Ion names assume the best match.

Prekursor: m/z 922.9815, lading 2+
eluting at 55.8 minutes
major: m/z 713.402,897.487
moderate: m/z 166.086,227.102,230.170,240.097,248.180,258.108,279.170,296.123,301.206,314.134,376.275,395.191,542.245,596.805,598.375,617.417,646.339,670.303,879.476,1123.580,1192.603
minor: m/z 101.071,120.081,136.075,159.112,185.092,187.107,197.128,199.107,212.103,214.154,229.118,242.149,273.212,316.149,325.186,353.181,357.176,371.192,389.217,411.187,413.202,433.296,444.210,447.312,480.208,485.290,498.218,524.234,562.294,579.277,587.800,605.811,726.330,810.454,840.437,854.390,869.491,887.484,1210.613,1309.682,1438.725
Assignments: y1 +F = 166.086, y2 +L = 279.170, b1 +(+229.16)-A = 301.206, b3 +PS = 485.290, b4 +L = 598.375, b5 +D = 713.402, b6 +P = 810.454, b7 +S = 897.487, b9 +PE = 1123.580, b10 +S = 1210.613, b11 +V = 1309.682, b12 +E = 1438.725, y3-18 = 389.217, b7-18 = 879.476, b10-18 = 1192.603, a1 = 273.212, a7 = 869.491, int SV-28 = 159.112, int PS = 185.092, int SV = 187.107, int PE-28 = 199.107, int QL-28 = 214.154, int PE = 227.102, int LD = 229.118, int EQ-18 = 240.097, int QL = 242.149, int EQ = 258.108, int SPE-18 = 296.123, int SPE = 314.134, int SLD = 316.149, int EQL-18 = 353.181, int VEQ = 357.176, int EQL = 371.192, int PSPE = 411.187, int PSLD = 413.202, int SVEQ = 444.210, int PSPES = 498.218, int PESVE = 542.245, int PESVEQ = 670.303, Q immonium = 101.071, F immonium = 120.081, whole tag = 230.170
Assignment: (+229.16)-APSLDPSPESVEQLF - 0.99
Modified residues: a TMT 6/10/11-plex tag on the N-terminus
Chemical formula: C80[13C]4H130N17[15N]O28
Calculated monoisotopic mass: 1843.9406 Da
Precursor error: +4.2 ppm
Intensity explained: 78%
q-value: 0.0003
From protein: Nitroreductase (E8L03_02205, A0ABX6NC36)
Residues: 73-87
Taxon: Oceanidesulfovibrio marinus
Measured neutral mass: 1843.948 Da

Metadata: The specimen is from Oceanidesulfovibrio marinus. Proteolysis: trypsin. Data were collected with HCD fragmentation on Q Exactive Plus.